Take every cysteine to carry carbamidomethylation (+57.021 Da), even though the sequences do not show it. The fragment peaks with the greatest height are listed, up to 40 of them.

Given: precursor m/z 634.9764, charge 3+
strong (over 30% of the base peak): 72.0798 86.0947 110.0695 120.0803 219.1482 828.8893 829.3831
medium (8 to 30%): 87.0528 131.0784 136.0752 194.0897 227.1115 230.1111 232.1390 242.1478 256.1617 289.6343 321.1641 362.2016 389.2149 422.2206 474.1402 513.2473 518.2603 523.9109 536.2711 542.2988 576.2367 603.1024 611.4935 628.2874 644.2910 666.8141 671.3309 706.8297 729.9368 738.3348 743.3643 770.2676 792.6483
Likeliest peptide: FVEDNDIDLVVMGSHGR
Assignment confidence: 90%
Modifications: none
Formula: C81H127N23O28S
Theoretical neutral mass: 1901.8942 Da
Precursor mass error: +6.9 ppm
Explained intensity: 51%
Cleavages seen: 5 of 16
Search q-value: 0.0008
From protein: Universal stress protein (usp22, I3R9Q8)
Protein's organism: Haloferax mediterranei
Stretches of unproven order: F1-V2, E3-V10, G13-H15, G16-R17
What each peak is: 72.0798 -> imm(V), 86.0947 -> imm(L/I), 110.0695 -> imm(H), 120.0803 -> imm(F), 219.1482 -> a2, 232.1390 -> y2, 513.2473 -> y5, 644.2910 -> y6, 743.3643 -> y7, 828.8893 -> y15^2+

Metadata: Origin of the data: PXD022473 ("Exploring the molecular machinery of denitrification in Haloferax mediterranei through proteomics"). The sample derives from Haloferax mediterranei ATCC 33500. The digesting enzyme was trypsin. Fragmented using CID.